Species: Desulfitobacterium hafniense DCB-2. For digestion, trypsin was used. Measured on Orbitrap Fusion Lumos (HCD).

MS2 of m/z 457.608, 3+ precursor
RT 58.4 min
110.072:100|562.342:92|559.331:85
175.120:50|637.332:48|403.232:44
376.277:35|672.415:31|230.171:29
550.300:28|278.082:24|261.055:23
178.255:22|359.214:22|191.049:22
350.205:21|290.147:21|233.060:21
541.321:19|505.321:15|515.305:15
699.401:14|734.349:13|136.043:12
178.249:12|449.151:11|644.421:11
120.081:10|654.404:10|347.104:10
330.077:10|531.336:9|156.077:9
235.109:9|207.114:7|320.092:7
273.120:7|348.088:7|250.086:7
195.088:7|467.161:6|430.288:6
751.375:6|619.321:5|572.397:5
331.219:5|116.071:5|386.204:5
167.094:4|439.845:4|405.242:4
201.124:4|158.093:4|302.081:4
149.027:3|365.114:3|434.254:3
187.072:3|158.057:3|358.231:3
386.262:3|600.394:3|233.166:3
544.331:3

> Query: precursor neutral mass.
M = (m/z − 1.00728) × 3 = 1369.802 Da.

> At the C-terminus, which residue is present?
Lysine, i.e. K.

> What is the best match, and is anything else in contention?
(+229.16)-EVTIHGEK(+229.16) - 0.99

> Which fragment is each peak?
imm. H at 110.072, y3 at 562.342, b3 at 559.331, y1 at 376.277, b4 at 672.415, cleaved tag at 230.171, b1 at 359.214, y4^2 at 350.205, b3-18 at 541.321, y2 at 505.321, y4 at 699.401, a4 at 644.421, b4-18 at 654.404, a3 at 531.336, int HG at 195.088, a2 at 430.288, a1 at 331.219, int HG-28 at 167.094, b5^2 at 405.242, int VT at 201.124, int GE at 187.072, y3-18 at 544.331